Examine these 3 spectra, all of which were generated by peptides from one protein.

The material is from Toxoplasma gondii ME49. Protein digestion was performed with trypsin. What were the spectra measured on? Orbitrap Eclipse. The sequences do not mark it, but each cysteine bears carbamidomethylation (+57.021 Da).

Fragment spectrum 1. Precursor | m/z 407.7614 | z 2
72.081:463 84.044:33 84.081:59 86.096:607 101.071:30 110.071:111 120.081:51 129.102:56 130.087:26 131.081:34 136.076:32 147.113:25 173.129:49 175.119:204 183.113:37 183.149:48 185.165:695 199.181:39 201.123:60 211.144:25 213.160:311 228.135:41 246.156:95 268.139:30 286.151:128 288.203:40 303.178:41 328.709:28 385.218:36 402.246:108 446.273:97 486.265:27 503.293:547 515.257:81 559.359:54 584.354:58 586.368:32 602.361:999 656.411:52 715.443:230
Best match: VLVTVQR [firm, 99%]
Fragment annotation: imm V = 72.081, imm Q-NH3 = 84.044, imm L/I = 86.096, imm Q = 101.071, internal-VT-CO = 173.129, y1 = 175.119, internal-VT-H2O = 183.113, a2 = 185.165, internal-VT = 201.123, b2 = 213.160, internal-VQ = 228.135, y2-NH3 = 286.151, y2 = 303.178, y3-NH3 = 385.218, y3 = 402.246, y4-NH3 = 486.265, y4 = 503.293, y5-H2O = 584.354, y5 = 602.361, y6 = 715.443

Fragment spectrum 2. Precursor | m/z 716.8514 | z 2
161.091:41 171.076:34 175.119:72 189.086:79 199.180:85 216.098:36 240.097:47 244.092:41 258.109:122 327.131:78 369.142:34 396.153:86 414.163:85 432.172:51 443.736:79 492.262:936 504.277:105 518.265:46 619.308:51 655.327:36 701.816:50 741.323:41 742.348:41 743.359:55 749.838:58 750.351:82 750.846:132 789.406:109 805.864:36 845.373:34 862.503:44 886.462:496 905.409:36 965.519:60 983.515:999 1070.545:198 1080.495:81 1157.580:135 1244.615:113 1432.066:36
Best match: STSSSPPGLDSLER [firm, 99%]
Fragment annotation: a2 = 161.091, b2-H2O = 171.076, y1 = 175.119, b2 = 189.086, b3-H2O = 258.109, b5-H2O = 432.172, y8++ = 443.736, y9++ = 492.262, y4 = 504.277, y5 = 619.308, y7 = 789.406, y8 = 886.462, y9 = 983.515, y10 = 1070.545, y11 = 1157.580, y12 = 1244.615

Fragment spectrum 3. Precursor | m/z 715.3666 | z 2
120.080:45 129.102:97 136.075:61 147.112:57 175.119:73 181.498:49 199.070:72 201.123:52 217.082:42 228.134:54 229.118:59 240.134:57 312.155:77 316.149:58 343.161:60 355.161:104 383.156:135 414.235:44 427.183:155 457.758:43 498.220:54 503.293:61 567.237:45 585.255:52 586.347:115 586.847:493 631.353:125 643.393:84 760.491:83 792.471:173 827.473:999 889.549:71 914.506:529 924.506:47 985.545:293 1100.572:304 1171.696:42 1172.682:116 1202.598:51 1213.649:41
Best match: ESLDASPVQSLQR [firm, 99%]
Fragment annotation: y1 = 175.119, b2-H2O = 199.070, internal-SL = 201.123, b2 = 217.082, internal-VQ = 228.134, internal-LD = 229.118, b3-H2O = 312.155, internal-SLD = 316.149, y7++ = 414.235, b4-H2O = 427.183, y8++ = 457.758, b5-H2O = 498.220, y4 = 503.293, b6-H2O = 585.255, y5 = 631.353, y7 = 827.473, y8 = 914.506, y9 = 985.545, y10 = 1100.572, y11 = 1213.649

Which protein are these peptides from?
mannosyl-oligosaccharide glucosidase (TGME49_242020, S8GPY2).

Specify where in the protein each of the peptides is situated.
STSSSPPGLDSLER (156-169), ESLDASPVQSLQR (494-506), VLVTVQR (1339-1345).

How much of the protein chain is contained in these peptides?
34 of the 1384 residues, or 2%.